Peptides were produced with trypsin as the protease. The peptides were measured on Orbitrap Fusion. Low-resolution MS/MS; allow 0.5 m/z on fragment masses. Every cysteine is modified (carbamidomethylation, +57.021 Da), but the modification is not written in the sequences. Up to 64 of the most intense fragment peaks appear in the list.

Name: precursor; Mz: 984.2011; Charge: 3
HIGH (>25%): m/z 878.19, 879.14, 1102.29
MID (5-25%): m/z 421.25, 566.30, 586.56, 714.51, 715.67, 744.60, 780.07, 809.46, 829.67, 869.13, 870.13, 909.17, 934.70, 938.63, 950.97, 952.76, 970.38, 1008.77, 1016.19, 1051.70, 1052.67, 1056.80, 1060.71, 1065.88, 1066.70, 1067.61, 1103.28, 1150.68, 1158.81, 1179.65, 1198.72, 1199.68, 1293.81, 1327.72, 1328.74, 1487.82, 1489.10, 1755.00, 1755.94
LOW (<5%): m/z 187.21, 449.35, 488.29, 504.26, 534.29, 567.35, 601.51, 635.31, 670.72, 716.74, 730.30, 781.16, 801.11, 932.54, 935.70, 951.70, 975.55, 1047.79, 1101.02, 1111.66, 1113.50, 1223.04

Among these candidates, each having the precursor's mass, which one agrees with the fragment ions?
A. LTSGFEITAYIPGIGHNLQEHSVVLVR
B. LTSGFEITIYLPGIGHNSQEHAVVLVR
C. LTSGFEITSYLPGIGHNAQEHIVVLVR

Answer: A (LTSGFEITAYIPGIGHNLQEHSVVLVR). Match counts for b and y ions: 20 for A, 7 for B and 6 for C.

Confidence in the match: 99%
Fragment matches:
187.21: a2
488.29: b5-H2O
635.31: b6
744.60: y13²⁺
801.11: y14²⁺
809.46: y7
869.13: y16-H2O²⁺
878.19: y16²⁺
934.70: y17²⁺
938.63: y8
1016.19: y18²⁺
1051.70: y19²⁺
1066.70: y9
1067.61: y9 M+1
1102.29: y20²⁺
1158.81: y21²⁺
1487.82: y13
1755.00: y16
1755.94: y16 M+1